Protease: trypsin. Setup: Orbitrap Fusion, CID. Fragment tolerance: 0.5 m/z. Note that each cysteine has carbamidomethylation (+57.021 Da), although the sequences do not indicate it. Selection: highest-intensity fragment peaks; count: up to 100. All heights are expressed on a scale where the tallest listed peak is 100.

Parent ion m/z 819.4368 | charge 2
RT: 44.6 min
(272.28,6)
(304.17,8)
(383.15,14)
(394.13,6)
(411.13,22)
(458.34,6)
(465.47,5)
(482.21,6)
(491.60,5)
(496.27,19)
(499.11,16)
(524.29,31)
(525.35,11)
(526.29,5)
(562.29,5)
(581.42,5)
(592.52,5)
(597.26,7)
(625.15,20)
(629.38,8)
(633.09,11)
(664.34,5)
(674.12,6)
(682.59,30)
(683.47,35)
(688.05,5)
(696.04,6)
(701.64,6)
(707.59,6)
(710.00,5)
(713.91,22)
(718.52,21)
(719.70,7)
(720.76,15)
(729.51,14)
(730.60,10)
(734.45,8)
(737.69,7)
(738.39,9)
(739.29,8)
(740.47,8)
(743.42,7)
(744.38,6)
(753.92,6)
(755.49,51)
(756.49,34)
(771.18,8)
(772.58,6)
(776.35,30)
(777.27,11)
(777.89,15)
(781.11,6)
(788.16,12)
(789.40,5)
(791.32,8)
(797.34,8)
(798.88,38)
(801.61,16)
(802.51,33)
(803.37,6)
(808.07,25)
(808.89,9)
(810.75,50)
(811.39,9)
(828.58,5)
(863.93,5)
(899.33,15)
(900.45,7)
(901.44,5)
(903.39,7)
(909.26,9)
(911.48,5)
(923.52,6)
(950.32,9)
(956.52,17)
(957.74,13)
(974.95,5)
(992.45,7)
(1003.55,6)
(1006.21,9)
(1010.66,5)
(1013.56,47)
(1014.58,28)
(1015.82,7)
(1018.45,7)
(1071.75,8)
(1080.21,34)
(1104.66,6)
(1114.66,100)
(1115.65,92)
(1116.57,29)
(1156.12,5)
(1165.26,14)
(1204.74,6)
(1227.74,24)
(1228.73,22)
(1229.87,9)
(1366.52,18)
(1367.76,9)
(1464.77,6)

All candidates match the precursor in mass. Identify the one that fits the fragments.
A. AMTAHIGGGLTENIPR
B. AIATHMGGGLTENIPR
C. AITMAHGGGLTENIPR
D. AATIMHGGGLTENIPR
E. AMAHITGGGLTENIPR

E fits best. Matched b and y ions by option: 15 for A, 13 for B, 13 for C, 13 for D and 18 for E.

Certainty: 99%
Ions assigned: 272.28 -> y2, 499.11 -> y4, 729.51 -> y6, 899.33 -> y8, 956.52 -> y9, 1013.56 -> y10, 1114.66 -> y11, 1227.74 -> y12, 718.52 -> y14++, 411.13 -> b4, 524.29 -> b5, 625.15 -> b6, 909.26 -> b10, 1010.66 -> b11, 1366.52 -> b14, 482.21 -> y4-NH3, 664.34 -> b7-H2O, 992.45 -> b11-H2O, 383.15 -> a4, 496.27 -> a5, 597.26 -> a6, 810.75 -> precursor-H2O++, 525.35 -> b5 isotope, 900.45 -> y8 isotope, 1014.58 -> y10 isotope, 1228.73 -> y12 isotope